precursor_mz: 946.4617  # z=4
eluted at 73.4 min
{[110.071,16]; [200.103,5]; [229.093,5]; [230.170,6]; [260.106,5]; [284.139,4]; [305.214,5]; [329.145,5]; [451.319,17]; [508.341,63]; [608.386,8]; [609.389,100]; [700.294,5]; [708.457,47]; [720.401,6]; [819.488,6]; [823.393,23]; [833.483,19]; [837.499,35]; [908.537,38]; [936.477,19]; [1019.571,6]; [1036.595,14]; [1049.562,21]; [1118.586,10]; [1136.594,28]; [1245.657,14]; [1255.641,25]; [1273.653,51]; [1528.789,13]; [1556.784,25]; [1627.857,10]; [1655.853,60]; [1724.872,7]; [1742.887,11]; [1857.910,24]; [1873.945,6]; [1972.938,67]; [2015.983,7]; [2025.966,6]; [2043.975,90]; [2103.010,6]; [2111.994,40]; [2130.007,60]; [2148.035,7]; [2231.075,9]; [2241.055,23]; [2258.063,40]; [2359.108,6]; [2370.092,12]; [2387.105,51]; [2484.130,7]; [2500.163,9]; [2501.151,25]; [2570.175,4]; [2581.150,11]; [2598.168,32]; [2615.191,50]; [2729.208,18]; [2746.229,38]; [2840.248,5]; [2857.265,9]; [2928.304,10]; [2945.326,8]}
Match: [+304.2071]-C[+57.0215]TAGEILSHPWVSDDASQENNMQAEVTGK[+304.2071] (prob. 0.99)
Modifications: a TMTpro tag on the N-terminus, carbamidomethylation on C1 and a TMTpro tag on K29
Elemental formula: C147[13C]14H254N40[15N]4O56S2
Precursor mass error: +0.1 ppm
Share of listed intensity explained: 71%
Labelled peaks: 110.071 is immonium H, 200.103 is internal QA, 229.093 is internal NN, 260.106 is internal MQ, 284.139 is internal PW, 305.214 is tag ion, 329.145 is internal QAE, 451.319 is y1, 508.341 is y2, 609.389 is y3, 700.294 is internal PWVSDD, 708.457 is y4, 819.488 is y5-18, 823.393 is b5, 837.499 is y5, 908.537 is y6, 936.477 is b6, 1019.571 is y7-17, 1036.595 is y7, 1049.562 is b7, 1118.586 is b8-18, 1136.594 is b8, 1245.657 is a9, 1255.641 is b9-18, 1273.653 is b9, 1528.789 is a11, 1556.784 is b11, 1627.857 is a12, 1655.853 is b12, 1724.872 is b13-18, 1742.887 is b13, 1857.910 is b14, 1972.938 is b15, 2015.983 is a16, 2025.966 is b16-18, 2043.975 is b16, 2241.055 is b18-18, 2370.092 is b19-18, 2484.130 is b20-18, 2598.168 is b21-18, 2729.208 is b22-18, 2857.265 is b23-18, 2928.304 is b24-18

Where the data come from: The sample was obtained from Rattus norvegicus. Sample conditions: material: hippocampus; time: young adult (8 weeks old at start); tmt mix: ethanol gavage and water gavage rats; fraction: 19. The protein sample was treated with trypsin for digestion. Mass spectrometer: Q Exactive HF.